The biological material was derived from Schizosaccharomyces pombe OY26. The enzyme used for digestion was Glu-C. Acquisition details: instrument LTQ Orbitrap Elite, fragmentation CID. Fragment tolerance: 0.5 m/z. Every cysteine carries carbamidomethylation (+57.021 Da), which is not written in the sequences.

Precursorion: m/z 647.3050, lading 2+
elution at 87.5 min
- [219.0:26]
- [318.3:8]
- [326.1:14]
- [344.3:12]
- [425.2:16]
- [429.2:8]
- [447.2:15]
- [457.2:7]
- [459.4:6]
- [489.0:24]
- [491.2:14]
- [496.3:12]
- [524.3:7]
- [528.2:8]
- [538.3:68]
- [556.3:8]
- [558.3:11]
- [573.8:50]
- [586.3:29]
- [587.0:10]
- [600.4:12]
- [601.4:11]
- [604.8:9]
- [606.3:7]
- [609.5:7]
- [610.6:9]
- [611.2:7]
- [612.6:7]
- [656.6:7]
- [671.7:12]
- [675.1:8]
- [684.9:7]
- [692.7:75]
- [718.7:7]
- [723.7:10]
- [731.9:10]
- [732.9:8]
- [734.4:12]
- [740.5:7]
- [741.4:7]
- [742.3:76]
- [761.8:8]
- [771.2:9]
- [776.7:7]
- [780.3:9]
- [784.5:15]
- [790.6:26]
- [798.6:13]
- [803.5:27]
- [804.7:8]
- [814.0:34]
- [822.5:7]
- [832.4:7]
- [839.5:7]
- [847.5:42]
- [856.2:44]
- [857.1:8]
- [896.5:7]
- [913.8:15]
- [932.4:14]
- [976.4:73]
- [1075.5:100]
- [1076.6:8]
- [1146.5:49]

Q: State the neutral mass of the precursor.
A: The value is 1292.595 Da, the product of (m/z − 1.00728) and 2.

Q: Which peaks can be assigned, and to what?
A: 219.0 -> y2+ +AE, 318.3 -> y3+ +V, 447.2 -> y4+ +E, 803.5 -> y7+ +CPV, 932.4 -> y8+ +E, 491.2 -> b4+, 847.5 -> b7+ +CPV, 976.4 -> b8+ +E, 1075.5 -> b9+ +V, 1146.5 -> b10+ +A, 429.2 -> y4-H2O+, 528.2 -> y5-H2O+, 344.3 -> b3-H2O+, 1076.6 -> b9+ iso1

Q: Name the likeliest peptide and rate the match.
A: VYVECPVEVAE
Certainty: near certain
Other contenders: -

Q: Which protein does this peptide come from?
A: Adenylyl-sulfate kinase (met14, Q9P7G9), residues 129 to 139.